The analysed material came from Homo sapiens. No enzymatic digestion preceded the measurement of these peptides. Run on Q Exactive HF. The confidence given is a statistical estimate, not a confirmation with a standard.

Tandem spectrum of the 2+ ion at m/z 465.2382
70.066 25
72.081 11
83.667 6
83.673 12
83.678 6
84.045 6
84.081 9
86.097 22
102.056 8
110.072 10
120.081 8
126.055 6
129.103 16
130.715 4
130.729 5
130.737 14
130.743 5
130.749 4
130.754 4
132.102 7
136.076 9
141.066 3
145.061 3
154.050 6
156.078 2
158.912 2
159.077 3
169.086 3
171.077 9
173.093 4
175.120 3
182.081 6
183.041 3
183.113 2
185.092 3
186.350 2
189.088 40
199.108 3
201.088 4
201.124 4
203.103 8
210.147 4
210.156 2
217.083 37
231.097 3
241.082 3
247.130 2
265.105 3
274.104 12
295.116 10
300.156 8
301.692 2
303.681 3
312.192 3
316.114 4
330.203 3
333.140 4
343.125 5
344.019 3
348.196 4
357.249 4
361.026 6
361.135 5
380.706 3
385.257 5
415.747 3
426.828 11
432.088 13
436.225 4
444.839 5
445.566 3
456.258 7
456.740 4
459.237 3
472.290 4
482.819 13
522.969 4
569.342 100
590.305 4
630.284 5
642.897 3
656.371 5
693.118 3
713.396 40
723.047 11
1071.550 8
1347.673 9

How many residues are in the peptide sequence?
It contains 9 residues.

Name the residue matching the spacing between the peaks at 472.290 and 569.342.
Subtraction gives 97.052, which matches the residue mass of proline (P) (97.053).

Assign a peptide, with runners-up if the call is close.
SEGSPSPRI (99%)

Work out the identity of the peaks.
70.066 → immonium P
84.045 → immonium E-H2O
86.097 → immonium L/I
102.056 → immonium E
132.102 → y_1
145.061 → int(GS)
185.092 → int(SP)
189.088 → a_2
217.083 → b_2
274.104 → b_3
333.140 → a_4
343.125 → b_4-H2O
348.196 → y_7-H2O^2+
361.135 → b_4
385.257 → y_3
472.290 → y_4
569.342 → y_5
656.371 → y_6
713.396 → y_7

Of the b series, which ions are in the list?
b2, b3 and b4.